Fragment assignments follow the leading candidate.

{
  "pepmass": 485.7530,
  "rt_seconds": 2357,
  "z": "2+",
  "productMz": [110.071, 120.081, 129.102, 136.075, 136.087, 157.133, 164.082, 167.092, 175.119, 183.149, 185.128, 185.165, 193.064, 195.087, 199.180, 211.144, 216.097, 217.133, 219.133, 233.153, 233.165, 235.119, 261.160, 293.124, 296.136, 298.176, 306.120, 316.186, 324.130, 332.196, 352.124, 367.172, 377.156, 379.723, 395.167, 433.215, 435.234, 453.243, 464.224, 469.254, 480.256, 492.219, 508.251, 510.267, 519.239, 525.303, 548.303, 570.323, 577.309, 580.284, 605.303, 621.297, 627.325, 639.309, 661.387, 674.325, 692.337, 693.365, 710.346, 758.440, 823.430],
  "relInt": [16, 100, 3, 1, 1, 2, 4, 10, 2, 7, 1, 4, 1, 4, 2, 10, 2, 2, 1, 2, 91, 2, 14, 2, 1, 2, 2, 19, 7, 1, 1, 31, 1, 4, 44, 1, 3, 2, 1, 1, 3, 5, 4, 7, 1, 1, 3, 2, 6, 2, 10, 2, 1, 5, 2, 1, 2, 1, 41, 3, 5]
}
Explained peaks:
110.071: Imm-H
120.081: Imm-F
157.133: int(IA-28)
167.092: int(GH-28)
183.149: int(PL-28)
185.128: int(IA)
195.087: int(GH)
211.144: int(PL)
219.133: y_2
233.165: a_2
235.119: int(HP)
261.160: b_2
298.176: y_3-18
306.120: int(EGH-18)
316.186: y_3
324.130: int(EGH)
332.196: b_3
395.167: int(AEGH)
435.234: y_4-18
453.243: y_4
510.267: y_5
621.297: y_6-18
639.309: y_6
692.337: y_7-18
710.346: y_7
823.430: y_8
Peptide candidates:
1. FIAEGHPLS - 0.99
Mods: none; Formula: C45H67N11O13; Monoisotopic mass: 969.4920 Da; Intensity explained: 78%; Bonds covered: 7 of 8; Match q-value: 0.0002; Measured neutral mass: 969.491 Da; Termini: one end was not made by the enzyme

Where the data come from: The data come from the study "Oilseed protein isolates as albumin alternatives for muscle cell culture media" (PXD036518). Sample details: organism: Glycine max; material: soybean protein isolate; extract: alkaline extraction, acid precipitation, soluble at pH 7.2, ultrafiltration 3 kDa. The protease used was trypsin. Peptides were fragmented with HCD and the spectra were recorded on Orbitrap Exploris 480.